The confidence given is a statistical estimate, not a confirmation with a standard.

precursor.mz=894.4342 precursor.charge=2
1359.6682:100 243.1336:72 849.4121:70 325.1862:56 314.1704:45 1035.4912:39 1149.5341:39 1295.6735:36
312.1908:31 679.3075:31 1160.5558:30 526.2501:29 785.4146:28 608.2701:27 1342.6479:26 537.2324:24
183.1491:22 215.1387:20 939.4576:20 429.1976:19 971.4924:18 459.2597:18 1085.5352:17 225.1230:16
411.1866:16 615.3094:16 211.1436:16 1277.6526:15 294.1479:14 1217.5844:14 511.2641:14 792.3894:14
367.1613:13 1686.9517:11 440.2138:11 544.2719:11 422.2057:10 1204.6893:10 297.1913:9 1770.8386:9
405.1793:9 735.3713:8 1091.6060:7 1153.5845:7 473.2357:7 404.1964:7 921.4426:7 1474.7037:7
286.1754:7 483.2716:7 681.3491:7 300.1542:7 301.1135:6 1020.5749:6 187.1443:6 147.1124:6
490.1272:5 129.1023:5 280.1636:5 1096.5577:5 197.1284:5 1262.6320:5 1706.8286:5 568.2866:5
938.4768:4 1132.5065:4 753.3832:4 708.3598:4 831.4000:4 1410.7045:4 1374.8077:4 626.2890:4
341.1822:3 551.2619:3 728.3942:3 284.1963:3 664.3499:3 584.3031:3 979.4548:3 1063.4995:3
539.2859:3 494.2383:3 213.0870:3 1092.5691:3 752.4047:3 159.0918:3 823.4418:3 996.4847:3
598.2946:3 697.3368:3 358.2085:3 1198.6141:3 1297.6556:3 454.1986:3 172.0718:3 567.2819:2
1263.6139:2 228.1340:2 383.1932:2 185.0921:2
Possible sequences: {"(fo)-TLADPLNWGLAADQM(ox)K": "favoured", "T(fo)LADPLNWGLAADQM(ox)K": "outside chance"}
Precursor neutral mass: 1786.854 Da
Fragment assignments for the first candidate:
* 147.1124 = y1
* 294.1479 = y2
* 422.2057 = y3
* 537.2324 = y4
* 608.2701 = y5
* 679.3075 = y6
* 792.3894 = y7
* 849.4121 = y8
* 1035.4912 = y9
* 1149.5341 = y10
* 1359.6682 = y12
* 1474.7037 = y13
* 243.1336 = b2
* 314.1704 = b3
* 429.1976 = b4
* 526.2501 = b5
* 753.3832 = b7
* 939.4576 = b8
* 996.4847 = b9
* 129.1023 = y1-H2O
* 358.2085 = y3-CH4SO
* 404.1964 = y3-H2O
* 405.1793 = y3-NH3
* 473.2357 = y4-CH4SO
* 544.2719 = y5-CH4SO
* 615.3094 = y6-CH4SO
* 728.3942 = y7-CH4SO
* 785.4146 = y8-CH4SO
* 831.4000 = y8-H2O
* 971.4924 = y9-CH4SO
* 1085.5352 = y10-CH4SO
* 1132.5065 = y10-NH3
* 1198.6141 = y11-CH4SO
* 1295.6735 = y12-CH4SO
* 1342.6479 = y12-NH3
* 1410.7045 = y13-CH4SO
* 225.1230 = b2-H2O
* 411.1866 = b4-H2O
* 735.3713 = b7-H2O
* 921.4426 = b8-H2O
* 979.4548 = b9-NH3
* 215.1387 = a2
* 286.1754 = a3
* 183.1491 = int(PL-CO)
* 185.0921 = int(DP-CO)
* 211.1436 = int(PL)
* 213.0870 = int(DP)
* 228.1340 = int(LN)
* 300.1542 = int(LAD)
* 325.1862 = int(PLN)
* 440.2138 = int(DPLN)
* 511.2641 = int(PLNW)
* 568.2866 = int(PLNWG)
* 159.0918 = imm W

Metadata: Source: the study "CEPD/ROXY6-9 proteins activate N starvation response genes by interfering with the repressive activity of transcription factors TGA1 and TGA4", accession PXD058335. The material is from Arabidopsis thaliana. The peptides come from proteins digested with trypsin. Acquisition was done on Q Exactive HF. Fragments with a clear isotope pattern were recalculated as singly charged ions.